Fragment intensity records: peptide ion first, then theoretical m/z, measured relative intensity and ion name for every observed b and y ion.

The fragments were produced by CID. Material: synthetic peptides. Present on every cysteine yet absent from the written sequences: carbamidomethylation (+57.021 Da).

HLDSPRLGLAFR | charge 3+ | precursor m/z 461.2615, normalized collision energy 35
175.119	2	y1
227.108	3	b4²⁺
251.150	19	b2
353.685	5	b6²⁺
366.177	7	b3
410.227	1	b7²⁺
416.761	3	y7²⁺
453.209	3	b4
465.288	1	y8²⁺
508.804	64	y9²⁺
530.799	4	b10²⁺
563.330	3	y5
566.317	100	y10²⁺
604.333	4	b11²⁺
622.859	73	y11²⁺
676.414	4	y6

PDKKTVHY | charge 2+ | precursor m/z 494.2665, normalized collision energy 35
182.081	3	y1
213.087	14	b2
319.140	12	y2
341.182	7	b3
388.227	34	y6²⁺
403.730	100	b7²⁺
418.208	2	y3
445.740	9	y7²⁺
469.277	4	b4
519.256	7	y4
647.351	17	y5
669.393	7	b6
775.446	22	y6
806.452	4	b7
890.473	3	y7

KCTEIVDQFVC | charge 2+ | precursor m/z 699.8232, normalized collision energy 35
278.117	17	y2
289.133	1	b2
366.191	2	b6²⁺
390.181	6	b3
423.705	2	b7²⁺
425.185	13	y3
487.734	4	b8²⁺
519.223	11	b4
553.244	21	y4
561.268	34	b9²⁺
610.803	34	b10²⁺
632.307	37	b5
668.271	51	y5
731.376	73	b6
767.339	27	y6
846.403	24	b7
880.423	11	y7
974.461	30	b8
1009.466	5	y8
1110.514	2	y9
1121.530	46	b9
1220.598	100	b10
1270.544	1	y10

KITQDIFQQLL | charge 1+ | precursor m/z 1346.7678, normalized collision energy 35
586.320	7	b5
699.404	13	b6
846.472	16	b7
974.531	34	b8
1102.589	42	b9
1105.589	2	y9
1215.673	100	b10
1218.673	1	y10

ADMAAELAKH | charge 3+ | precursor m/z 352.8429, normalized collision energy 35
156.077	2	y1
187.071	11	b2
299.171	1	y5²⁺
318.112	2	b3
334.690	19	y6²⁺
370.208	20	y7²⁺
435.729	100	y8²⁺
493.242	16	y9²⁺

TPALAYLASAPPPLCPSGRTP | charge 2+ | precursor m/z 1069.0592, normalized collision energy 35
614.326	4	y6
730.413	2	b7
774.356	4	y7
801.451	5	b8
888.483	1	b9
959.520	18	b10
961.004	5	b19²⁺
1011.527	8	b20²⁺
1081.546	4	y10
1178.599	100	y11
1249.636	6	y12
1250.678	2	b13
1336.668	5	y13
1363.762	2	b14
1407.705	3	y14
1523.793	3	b15

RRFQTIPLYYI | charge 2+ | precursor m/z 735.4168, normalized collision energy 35
295.165	10	y2
313.210	3	b2
345.196	6	b5²⁺
401.738	6	b6²⁺
450.264	13	b7²⁺
458.229	3	y3
460.278	3	b3
506.806	39	b8²⁺
571.313	7	y4
588.336	100	b4
657.366	6	y10²⁺
668.365	42	y5
669.870	75	b10²⁺
689.384	11	b5
781.449	5	y6
802.468	23	b6
882.497	2	y7
1012.605	6	b8
1175.668	5	b9
1313.725	4	y10

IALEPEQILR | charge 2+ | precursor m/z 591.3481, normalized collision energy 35
185.128	6	b2
288.203	3	y2
298.213	9	b3
378.224	20	y6²⁺
401.287	2	y3
427.255	29	b4
442.745	2	y7²⁺
499.287	21	y8²⁺
529.346	2	y4
534.806	4	y9²⁺
658.388	1	y5
755.441	100	y6
781.409	1	b7
884.484	18	y7
894.493	2	b8
997.568	13	y8
1007.577	2	b9
1068.605	2	y9

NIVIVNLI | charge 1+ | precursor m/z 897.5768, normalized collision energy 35
327.203	10	b3
440.287	17	b4
458.297	2	y4
539.355	17	b5
571.381	5	y5
653.398	13	b6
670.450	2	y6
766.482	100	b7

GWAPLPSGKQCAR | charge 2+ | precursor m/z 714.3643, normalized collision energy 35
244.108	4	b2
315.145	3	b3
403.701	1	y7²⁺
406.187	1	y3
412.198	5	b4
452.227	40	y8²⁺
508.769	3	y9²⁺
525.282	8	b5
534.245	5	y4
557.295	100	y10²⁺
591.790	3	b11²⁺
592.814	49	y11²⁺
622.335	2	b6
627.308	2	b12²⁺
662.340	2	y5
685.854	3	y12²⁺
719.362	3	y6
806.394	4	y7
903.447	62	y8
1016.531	4	y9
1113.583	28	y10
1184.620	2	y11
1253.609	3	b12

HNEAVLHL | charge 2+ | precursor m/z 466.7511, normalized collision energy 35
252.109	10	b2
269.161	20	y2
381.152	4	b3
382.245	8	y3
401.204	100	b7²⁺
452.189	3	b4
481.313	1	y4
551.257	10	b5
552.350	7	y5
664.341	53	b6
681.393	12	y6
795.436	19	y7
801.400	7	b7